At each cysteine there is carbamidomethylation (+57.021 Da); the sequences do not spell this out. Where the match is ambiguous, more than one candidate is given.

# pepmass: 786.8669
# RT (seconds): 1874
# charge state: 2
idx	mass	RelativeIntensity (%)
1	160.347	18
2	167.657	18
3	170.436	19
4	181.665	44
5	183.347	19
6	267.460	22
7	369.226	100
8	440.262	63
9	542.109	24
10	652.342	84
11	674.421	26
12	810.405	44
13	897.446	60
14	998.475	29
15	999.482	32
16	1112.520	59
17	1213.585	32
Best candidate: SSANTNTSSAPDAPPR [99%]
Formula: C62H101N21O27
Error: +1.1 ppm
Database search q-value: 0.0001
Source protein: HTH-type transcriptional repressor KstR (kstR, P96856)
Residues: 2-17
Observed mass: 1571.719 Da
Order taken from the database: S1-N4, S9-A10, P11-D12, P14-R16
Fragment annotation: 369.226 [y3], 440.262 [y4], 652.342 [y6], 810.405 [y8], 897.446 [y9], 998.475 [y10], 999.482 [y10 13C], 1112.520 [y11], 1213.585 [y12]

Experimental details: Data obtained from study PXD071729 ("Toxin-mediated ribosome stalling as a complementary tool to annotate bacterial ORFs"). Sample source (organism): Mycobacterium tuberculosis H37Rv. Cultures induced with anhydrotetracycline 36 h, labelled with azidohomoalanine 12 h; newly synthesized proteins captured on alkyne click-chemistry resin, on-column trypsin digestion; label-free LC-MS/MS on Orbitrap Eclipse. Protease: trypsin. Spectrometer: Orbitrap Eclipse.